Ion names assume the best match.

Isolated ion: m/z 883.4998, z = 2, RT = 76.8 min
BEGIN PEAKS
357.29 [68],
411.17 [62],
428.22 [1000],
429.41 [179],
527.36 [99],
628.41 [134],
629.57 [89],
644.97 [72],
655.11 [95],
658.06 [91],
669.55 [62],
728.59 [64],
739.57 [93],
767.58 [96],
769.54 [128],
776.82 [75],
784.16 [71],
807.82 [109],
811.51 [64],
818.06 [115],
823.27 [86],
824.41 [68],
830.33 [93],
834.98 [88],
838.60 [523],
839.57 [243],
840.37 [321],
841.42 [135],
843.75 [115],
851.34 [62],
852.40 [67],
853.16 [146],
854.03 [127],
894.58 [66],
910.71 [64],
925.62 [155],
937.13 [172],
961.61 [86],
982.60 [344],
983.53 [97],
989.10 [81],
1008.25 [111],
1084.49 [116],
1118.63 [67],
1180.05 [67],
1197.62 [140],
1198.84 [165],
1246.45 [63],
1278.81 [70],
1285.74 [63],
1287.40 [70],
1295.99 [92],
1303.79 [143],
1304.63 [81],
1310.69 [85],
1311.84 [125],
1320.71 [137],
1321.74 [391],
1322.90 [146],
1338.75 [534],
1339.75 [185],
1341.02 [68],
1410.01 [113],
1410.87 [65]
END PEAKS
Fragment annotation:
  357.29 b3
  428.22 y4
  429.41 y4 M+1
  527.36 y5
  628.41 y6
  767.58 b7-NH3
  769.54 y15++
  838.60 y8
  839.57 y8 M+1
  925.62 y9
  982.60 y10
  983.53 y10 M+1
  1197.62 y12
  1310.69 y13
  1320.71 b13-H2O
  1321.74 b13-NH3
  1322.90 b13-NH3 M+1
  1338.75 b13
  1339.75 b13 M+1
  1410.01 y14
  1410.87 y14 M+1
Best candidate: (carb)-GQKVLNTGSPITVPVGR (0.50); alternatively GQK(carb)VLNTGSPITVPVGR (0.40)
Same sequence; the site is what is uncertain.
Observed mass: 1764.985 Da

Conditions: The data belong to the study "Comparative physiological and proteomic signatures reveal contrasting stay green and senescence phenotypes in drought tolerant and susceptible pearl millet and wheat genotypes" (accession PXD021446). The study's record names Triticum aestivum and [Pennisetum] glaucum subsp. monodii. Experimental condition: extract: total protein, SDS-PAGE pre-fractionated, in-gel tryptic digest. Enzymatic digestion was performed using trypsin. Which instrument and fragmentation? LTQ Orbitrap Elite and CID. The fragment scans are low resolution (about ±0.5 m/z).